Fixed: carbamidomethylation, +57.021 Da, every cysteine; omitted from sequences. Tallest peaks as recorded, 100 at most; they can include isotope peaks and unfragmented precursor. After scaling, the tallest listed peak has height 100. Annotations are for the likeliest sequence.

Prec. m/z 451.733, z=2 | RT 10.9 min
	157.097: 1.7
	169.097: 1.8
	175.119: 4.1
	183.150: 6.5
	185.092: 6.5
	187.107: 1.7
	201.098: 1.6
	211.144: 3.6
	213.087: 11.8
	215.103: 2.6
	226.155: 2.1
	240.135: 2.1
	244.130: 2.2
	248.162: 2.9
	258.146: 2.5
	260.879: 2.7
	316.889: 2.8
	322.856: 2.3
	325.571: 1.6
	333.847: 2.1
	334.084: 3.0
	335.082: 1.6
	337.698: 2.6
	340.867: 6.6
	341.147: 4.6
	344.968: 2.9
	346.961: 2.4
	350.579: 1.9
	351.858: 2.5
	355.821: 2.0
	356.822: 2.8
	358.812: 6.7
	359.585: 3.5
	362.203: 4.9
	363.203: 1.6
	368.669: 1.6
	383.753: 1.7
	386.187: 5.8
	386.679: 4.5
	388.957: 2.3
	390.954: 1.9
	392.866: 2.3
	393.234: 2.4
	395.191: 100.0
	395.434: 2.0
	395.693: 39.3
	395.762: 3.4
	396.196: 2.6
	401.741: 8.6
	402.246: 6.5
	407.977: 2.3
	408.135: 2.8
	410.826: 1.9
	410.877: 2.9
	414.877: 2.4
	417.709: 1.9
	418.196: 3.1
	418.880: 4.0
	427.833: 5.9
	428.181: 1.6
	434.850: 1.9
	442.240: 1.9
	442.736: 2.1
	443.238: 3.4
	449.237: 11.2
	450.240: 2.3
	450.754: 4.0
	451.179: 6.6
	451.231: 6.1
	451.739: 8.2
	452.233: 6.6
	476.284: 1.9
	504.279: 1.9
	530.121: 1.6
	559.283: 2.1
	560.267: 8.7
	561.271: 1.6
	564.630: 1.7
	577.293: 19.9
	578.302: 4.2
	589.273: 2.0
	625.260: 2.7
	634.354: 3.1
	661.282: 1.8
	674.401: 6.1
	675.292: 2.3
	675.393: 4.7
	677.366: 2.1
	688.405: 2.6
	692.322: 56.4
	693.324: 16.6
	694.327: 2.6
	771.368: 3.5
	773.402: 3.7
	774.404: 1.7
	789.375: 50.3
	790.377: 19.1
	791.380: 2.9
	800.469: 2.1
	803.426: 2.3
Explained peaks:
mz,ion
248.162,y2+
362.203,y4+
449.237,y5+
577.293,y6+
692.322,y7+
789.375,y8+
395.191,y8++
211.144,b2+
559.283,y6-H2O+
560.267,y6-NH3+
675.292,y7-NH3+
771.368,y8-H2O+
386.187,y8-H2O++
386.679,y8-NH3++
183.150,a2+
442.736,precursor-H2O++
185.092,int. PD-CO
213.087,int. PD
341.147,int. PDQ
428.181,int. PDQS
363.203,y4+ iso1
395.693,y8++ iso1
396.196,y8++ iso2
450.240,y5+ iso1
561.271,y6-NH3+ iso1
693.324,y7+ iso1
694.327,y7+ iso2
790.377,y8+ iso1
791.380,y8+ iso2
Leading candidate: LPDQSGGTK, probability 99%
Elemental formula: C37H63N11O15 | Explained intensity: 65% | Backbone bonds with an ion: 6 of 8 | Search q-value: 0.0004 | Neutral mass: 901.451 Da | Order taken from the database: T8-K9

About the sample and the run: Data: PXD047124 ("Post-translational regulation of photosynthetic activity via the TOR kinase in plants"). Sampled organism(s): Nicotiana benthamiana. Sample details: material: leaf; treatment: AZD-8055 (TOR inhibitor); dose: 10 µM. Digestion protease: trypsin. For these measurements the instrument was Q Exactive and fragmentation was done by HCD.